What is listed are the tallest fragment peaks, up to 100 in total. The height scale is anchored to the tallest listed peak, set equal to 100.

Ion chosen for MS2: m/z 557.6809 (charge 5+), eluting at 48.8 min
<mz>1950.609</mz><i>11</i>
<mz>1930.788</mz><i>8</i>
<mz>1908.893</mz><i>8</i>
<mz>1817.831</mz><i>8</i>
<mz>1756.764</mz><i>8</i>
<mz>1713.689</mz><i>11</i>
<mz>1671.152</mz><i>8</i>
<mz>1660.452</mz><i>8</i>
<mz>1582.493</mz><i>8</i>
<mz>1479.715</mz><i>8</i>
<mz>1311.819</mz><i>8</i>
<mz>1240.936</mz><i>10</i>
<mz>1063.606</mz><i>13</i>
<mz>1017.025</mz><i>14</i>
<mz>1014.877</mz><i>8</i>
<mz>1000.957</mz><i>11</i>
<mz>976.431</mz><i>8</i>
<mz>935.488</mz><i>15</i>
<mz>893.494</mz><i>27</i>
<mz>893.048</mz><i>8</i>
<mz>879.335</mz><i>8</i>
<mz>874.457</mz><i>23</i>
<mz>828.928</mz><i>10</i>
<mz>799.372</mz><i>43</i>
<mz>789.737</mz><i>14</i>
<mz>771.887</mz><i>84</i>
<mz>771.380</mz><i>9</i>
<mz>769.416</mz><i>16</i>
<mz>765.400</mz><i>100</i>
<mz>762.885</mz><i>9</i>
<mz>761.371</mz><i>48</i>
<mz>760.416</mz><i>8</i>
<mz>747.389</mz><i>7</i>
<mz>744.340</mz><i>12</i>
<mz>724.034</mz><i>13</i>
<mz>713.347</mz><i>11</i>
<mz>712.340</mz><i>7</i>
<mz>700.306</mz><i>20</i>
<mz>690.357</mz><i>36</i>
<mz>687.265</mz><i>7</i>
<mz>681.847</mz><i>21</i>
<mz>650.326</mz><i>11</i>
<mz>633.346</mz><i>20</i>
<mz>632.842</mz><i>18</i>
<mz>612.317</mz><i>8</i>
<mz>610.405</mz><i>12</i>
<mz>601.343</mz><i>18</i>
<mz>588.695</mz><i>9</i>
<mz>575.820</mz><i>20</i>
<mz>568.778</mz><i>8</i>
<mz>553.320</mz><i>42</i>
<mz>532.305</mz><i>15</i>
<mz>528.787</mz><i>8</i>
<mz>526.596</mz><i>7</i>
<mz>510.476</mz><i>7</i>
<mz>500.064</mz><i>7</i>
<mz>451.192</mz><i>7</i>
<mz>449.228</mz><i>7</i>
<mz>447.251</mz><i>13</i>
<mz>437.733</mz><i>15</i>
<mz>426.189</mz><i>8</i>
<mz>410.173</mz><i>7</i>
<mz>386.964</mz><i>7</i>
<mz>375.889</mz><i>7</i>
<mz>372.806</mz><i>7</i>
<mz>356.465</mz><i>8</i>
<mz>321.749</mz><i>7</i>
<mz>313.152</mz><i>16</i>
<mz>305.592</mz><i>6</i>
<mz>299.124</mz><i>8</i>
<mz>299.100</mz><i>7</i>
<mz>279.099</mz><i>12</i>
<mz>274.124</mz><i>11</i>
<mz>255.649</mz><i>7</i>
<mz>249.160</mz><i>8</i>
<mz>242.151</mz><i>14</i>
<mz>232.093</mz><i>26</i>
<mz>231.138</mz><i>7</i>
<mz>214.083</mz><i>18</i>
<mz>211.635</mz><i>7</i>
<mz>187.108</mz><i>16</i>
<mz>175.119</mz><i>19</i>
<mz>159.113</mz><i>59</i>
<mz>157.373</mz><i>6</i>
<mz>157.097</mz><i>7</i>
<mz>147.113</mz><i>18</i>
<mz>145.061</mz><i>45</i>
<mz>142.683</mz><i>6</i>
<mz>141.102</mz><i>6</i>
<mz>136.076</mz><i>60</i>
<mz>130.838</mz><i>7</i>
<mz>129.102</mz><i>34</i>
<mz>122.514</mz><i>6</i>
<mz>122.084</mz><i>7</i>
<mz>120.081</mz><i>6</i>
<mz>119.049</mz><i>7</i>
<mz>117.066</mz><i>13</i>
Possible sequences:
1. SGSVSPTHYNVIYDNSGLKPDHIQR 99%
Modifications: none | Formula: C121H186N36O40 | Theoretical neutral mass: 2783.3627 Da | Bond coverage: 12 of 24 | Protein: Piwi-like protein 1 (PIWIL1, Q96J94) | Residues whose order the peaks leave open: S1-G2, V4-S5, P6-I12, G17-L18, P20-D21, H22-Q24
Interpreted peaks:
117.07,a2
136.08,imm Y
145.06,b2
159.11,internal-SV-CO
175.12,y1
187.11,internal-SV
214.08,b3-H2O
232.09,b3
242.15,internal-IQ
279.10,internal-YD
313.15,b4-H2O
447.25,y7^2
532.31,y9^2
553.32,y4
575.82,y10^2
632.84,y11^2
633.35,y11^2 isotope
681.85,y12-NH3^2
690.36,y12^2
712.34,internal-PTHYNV
747.39,y6-H2O
762.89,y13-H2O^2
765.40,y6
771.89,y13^2
789.74,y20^3
893.49,y7
1063.61,y9

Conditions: Sample organism: Homo sapiens. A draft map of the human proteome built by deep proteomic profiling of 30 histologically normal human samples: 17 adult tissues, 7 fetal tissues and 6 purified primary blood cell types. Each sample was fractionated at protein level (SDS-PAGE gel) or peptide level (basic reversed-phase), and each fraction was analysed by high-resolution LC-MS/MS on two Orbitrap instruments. Sample details: clinical group: histologically normal; time: adult; material: ovary; extract: SDS-PAGE gel protein fractionation; method: gel fractionation, LTQ Orbitrap Elite; fraction: 10. The peptides come from proteins digested with trypsin. Frag. method: HCD.